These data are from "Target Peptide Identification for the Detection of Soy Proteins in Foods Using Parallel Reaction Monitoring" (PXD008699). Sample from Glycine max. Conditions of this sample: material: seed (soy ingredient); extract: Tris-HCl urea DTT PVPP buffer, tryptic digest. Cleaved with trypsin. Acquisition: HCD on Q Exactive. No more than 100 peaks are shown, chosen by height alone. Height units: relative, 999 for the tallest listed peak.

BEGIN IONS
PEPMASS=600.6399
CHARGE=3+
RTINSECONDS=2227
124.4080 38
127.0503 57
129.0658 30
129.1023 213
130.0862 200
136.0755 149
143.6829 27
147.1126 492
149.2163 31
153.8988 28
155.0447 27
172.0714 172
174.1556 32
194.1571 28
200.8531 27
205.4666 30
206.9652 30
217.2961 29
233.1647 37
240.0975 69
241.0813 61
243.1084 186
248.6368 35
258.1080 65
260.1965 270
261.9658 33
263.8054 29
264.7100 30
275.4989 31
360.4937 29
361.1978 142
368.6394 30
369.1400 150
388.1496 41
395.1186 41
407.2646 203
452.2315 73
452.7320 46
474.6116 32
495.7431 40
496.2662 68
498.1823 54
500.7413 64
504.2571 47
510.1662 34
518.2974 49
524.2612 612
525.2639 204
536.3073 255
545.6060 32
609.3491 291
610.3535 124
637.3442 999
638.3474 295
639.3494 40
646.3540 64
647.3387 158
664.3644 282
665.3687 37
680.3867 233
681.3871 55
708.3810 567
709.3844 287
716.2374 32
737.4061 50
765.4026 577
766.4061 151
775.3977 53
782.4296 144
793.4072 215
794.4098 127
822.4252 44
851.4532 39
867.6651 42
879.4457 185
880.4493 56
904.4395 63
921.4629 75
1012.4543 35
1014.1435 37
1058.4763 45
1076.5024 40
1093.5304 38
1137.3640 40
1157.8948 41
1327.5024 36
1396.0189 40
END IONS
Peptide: [Carbamidomethyl]-RFYLAGNQEQEFLK, 75%
What each peak is: 147.1126 is y1, 260.1965 is y2, 407.2646 is y3, 536.3073 is y4, 664.3644 is y5, 793.4072 is y6, 921.4629 is y7, 361.1978 is b2, 524.2612 is b3, 637.3442 is b4, 708.3810 is b5, 765.4026 is b6, 879.4457 is b7, 504.2571 is b8 2+, 129.1023 is y1-H2O, 130.0862 is y1-NH3, 518.2974 is y4-H2O, 646.3540 is y5-H2O, 647.3387 is y5-NH3, 775.3977 is y6-H2O, 904.4395 is y7-NH3, 452.2315 is y7-H2O 2+, 495.7431 is b8-NH3 2+, 496.2662 is a3, 609.3491 is a4, 680.3867 is a5, 737.4061 is a6, 851.4532 is a7, 129.0658 is int. AG, 172.0714 is int. GN, 240.0975 is int. QE-H2O, 243.1084 is int. NQ, 258.1080 is int. QE, 136.0755 is immonium Y, 452.7320 is y7-H2O 2+ M+1, 525.2639 is b3 M+1, 610.3535 is a4 M+1, 638.3474 is b4 M+1, 639.3494 is b4 M+2, 665.3687 is y5 M+1, 681.3871 is a5 M+1, 709.3844 is b5 M+1, 766.4061 is b6 M+1, 794.4098 is y6 M+1, 880.4493 is b7 M+1